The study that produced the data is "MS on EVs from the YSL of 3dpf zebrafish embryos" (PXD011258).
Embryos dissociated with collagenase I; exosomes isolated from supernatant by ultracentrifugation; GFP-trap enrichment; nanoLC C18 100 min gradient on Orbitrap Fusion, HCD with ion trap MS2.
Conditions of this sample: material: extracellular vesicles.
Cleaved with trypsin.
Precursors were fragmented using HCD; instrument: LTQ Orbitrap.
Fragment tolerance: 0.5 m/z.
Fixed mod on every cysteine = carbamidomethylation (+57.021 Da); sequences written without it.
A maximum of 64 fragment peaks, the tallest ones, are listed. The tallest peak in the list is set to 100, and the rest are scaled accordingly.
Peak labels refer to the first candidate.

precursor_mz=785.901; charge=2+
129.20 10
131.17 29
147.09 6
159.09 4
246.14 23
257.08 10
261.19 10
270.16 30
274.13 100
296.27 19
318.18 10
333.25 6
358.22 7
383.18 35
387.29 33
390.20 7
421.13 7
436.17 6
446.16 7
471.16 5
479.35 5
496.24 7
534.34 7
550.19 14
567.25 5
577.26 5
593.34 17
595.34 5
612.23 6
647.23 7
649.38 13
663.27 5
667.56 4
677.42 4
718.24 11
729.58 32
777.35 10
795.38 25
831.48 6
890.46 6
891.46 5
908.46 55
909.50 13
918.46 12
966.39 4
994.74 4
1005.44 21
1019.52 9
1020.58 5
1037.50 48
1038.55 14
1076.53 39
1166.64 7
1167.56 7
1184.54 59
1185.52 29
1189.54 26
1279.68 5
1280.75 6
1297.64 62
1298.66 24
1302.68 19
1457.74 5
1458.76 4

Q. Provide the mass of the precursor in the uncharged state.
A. (m/z − 1.00728) × 2 = 1569.787 Da.

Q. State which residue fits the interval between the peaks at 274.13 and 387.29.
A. Observed difference: 113.16. Matching residue: leucine or isoleucine (L/I). Residue mass: 113.08.

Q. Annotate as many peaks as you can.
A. 147.09 y1, 246.14 a2, 257.08 b2-NH3, 261.19 y2, 274.13 b2, 318.18 y3, 387.29 b3, 446.16 y4, 534.34 b4, 593.34 y5, 649.38 y11²⁺, 663.27 b5, 729.58 y12²⁺, 795.38 y7, 890.46 y8-H2O, 908.46 y8, 909.50 y8 M+1, 1019.52 y9-H2O, 1020.58 y9-H2O M+1, 1037.50 y9, 1038.55 y9 M+1, 1166.64 y10-H2O, 1184.54 y10, 1185.52 y10 M+1, 1279.68 y11-H2O, 1280.75 y11-NH3, 1297.64 y11, 1298.66 y11 M+1, 1457.74 y12, 1458.76 y12 M+1

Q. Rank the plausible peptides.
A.
  ICLFELSDFKGNK, very high, 99%

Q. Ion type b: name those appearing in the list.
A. b2, b3, b4 and b5.